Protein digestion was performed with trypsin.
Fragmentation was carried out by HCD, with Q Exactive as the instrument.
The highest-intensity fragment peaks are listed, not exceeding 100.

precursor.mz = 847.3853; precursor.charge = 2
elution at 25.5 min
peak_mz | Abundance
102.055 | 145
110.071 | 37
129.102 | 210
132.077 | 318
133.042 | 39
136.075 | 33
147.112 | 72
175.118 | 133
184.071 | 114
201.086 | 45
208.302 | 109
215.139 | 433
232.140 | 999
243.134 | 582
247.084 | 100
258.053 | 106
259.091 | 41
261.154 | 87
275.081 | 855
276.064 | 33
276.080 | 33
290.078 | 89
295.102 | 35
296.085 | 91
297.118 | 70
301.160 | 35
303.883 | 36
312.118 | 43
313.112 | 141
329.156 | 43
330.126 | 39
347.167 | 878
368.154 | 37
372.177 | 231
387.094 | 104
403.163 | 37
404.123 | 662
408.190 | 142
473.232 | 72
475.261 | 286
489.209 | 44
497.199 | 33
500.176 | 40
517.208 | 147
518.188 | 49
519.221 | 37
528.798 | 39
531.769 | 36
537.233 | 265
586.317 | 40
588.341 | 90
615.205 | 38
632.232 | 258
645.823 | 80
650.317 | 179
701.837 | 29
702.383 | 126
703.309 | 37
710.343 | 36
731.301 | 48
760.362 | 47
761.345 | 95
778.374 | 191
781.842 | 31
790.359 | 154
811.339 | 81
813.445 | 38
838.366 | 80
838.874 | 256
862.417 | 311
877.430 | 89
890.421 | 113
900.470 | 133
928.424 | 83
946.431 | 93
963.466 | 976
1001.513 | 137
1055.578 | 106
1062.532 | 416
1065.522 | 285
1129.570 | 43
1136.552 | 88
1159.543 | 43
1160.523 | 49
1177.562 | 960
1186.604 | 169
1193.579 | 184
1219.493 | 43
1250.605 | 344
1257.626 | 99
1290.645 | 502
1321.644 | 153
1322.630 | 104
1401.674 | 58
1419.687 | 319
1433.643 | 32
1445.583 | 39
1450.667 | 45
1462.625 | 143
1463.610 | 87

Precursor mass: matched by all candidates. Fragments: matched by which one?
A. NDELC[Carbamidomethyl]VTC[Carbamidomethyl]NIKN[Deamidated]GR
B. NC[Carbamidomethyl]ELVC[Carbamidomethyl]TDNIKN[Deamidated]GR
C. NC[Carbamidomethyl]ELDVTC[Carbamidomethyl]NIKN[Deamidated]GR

Answer: C, NC[Carbamidomethyl]ELDVTC[Carbamidomethyl]NIKN[Deamidated]GR. The b and y ion matches total 15 for A, 17 for B and 23 for C.

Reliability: very strong, 99%
Identified fragments: imm. E 102.055 | imm. C(cam) 133.042 | y1 175.118 | internal EL-CO 215.139 | y2 232.140 | internal EL 243.134 | a2 247.084 | b2-NH3 258.053 | b2 275.081 | internal C[Carbamidomethyl]E 290.078 | y3-H2O 329.156 | y3 347.167 | b3-NH3 387.094 | internal C[Carbamidomethyl]EL 403.163 | b3 404.123 | y8-H2O^2+ 473.232 | y4 475.261 | a4 489.209 | b4-NH3 500.176 | b4 517.208 | internal C[Carbamidomethyl]ELD 518.188 | y9^2+ 531.769 | y5 588.341 | b5-NH3 615.205 | b5 632.232 | y11^2+ 645.823 | y12-NH3^2+ 701.837 | y6 702.383 | a6 703.309 | y12^2+ 710.343 | b6 731.301 | y13-NH3^2+ 781.842 | y13^2+ 790.359 | precursor-H2O^2+ 838.366 | precursor-NH3^2+ 838.874 | y7 862.417 | y8-NH3 946.431 | y8 963.466 | y9 1062.532 | y10-H2O 1159.543 | y10-NH3 1160.523 | y10 1177.562 | b10 1219.493 | y11 1290.645 | y12-H2O 1401.674 | y12 1419.687 | b12-NH3 1445.583 | b12 1462.625